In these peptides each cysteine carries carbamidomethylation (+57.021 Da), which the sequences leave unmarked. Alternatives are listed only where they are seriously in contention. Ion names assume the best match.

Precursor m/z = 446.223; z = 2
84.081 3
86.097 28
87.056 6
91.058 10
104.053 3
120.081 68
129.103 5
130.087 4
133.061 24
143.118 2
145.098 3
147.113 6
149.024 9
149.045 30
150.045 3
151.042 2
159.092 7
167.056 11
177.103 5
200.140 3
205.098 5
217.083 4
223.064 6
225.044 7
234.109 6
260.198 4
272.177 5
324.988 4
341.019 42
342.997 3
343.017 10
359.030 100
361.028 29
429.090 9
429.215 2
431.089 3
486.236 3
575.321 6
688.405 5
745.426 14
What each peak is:
y(1): 133.061
y(2): 234.109
y(2)-NH3: 217.083
a(2): 272.177
immonium L/I: 86.097
immonium N: 87.056
immonium M: 104.053
immonium W: 159.092
Best candidate: WLGGMLTN
Est. probability: 25%
Neutral mass: 890.431 Da

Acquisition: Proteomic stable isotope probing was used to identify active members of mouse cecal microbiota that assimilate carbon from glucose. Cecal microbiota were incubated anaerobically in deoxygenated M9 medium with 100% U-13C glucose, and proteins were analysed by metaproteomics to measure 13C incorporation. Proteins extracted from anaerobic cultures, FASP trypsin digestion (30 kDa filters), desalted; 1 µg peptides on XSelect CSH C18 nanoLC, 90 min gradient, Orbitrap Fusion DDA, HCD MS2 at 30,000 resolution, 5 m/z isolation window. Sample details: organism: mouse cecal microbiota; treatment: 100% U-13C glucose labelling; medium: deoxygenated M9 medium with 0.3 g/L sodium thioglycolate; setting: anaerobic incubation. Proteolysis: trypsin. Peptides were fragmented with HCD and the spectra were recorded on Orbitrap Fusion Lumos.